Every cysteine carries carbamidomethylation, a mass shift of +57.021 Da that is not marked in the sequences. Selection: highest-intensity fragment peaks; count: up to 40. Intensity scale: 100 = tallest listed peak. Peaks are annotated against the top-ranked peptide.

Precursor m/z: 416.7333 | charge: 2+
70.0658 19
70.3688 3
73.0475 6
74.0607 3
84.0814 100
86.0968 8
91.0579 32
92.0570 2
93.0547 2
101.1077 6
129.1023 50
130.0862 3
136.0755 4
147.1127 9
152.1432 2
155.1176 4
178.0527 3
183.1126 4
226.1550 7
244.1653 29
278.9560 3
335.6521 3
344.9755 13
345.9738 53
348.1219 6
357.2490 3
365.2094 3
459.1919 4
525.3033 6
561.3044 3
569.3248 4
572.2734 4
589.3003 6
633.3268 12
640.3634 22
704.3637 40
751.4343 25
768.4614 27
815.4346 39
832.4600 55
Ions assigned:
ion	m/z
y1 +K	147.1127
y2 +P	244.1653
y3 +L	357.2490
y5 +EM(+15.99)	633.3268
y6 +A	704.3637
b5	589.3003
y1-H2O	129.1023
y1-NH3	130.0862
y2-H2O	226.1550
y5-CH4SO	569.3248
y6-CH4SO	640.3634
b2-NH3	183.1126
b4-NH3	459.1919
b5-CH4SO	525.3033
b5-NH3	572.2734
a1	101.1077
a5	561.3044
prec	832.4600
int. AEM(+15.99)	348.1219
imm. P	70.0658
imm. K-NH3	84.0814
imm. L/I	86.0968
Candidate sequences:
#1 KAEM(+15.99)LPK (firm)
PTMs: oxidation on M4
Theoretical neutral mass: 831.4524 Da
Explained intensity: 64%
Cleavages seen: 5 of 6
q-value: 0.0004
Neutral mass: 831.452 Da

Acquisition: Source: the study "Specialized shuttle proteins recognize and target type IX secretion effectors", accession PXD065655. Sample origin: Flavobacterium johnsoniae. Sample details: strain: CJ1827 (streptomycin-resistant derivative of ATCC 17061); material: cell lysate; medium: Casitone Yeast Extract (CYE); extract: anti-GFP co-immunoprecipitation after DSSO cross-linking. Enzyme used for proteolysis: trypsin. The experiment used Q Exactive Plus as its mass spectrometer. These are deconvoluted peaks, so an ion of higher charge, the precursor included, can appear at its 1+ m/z.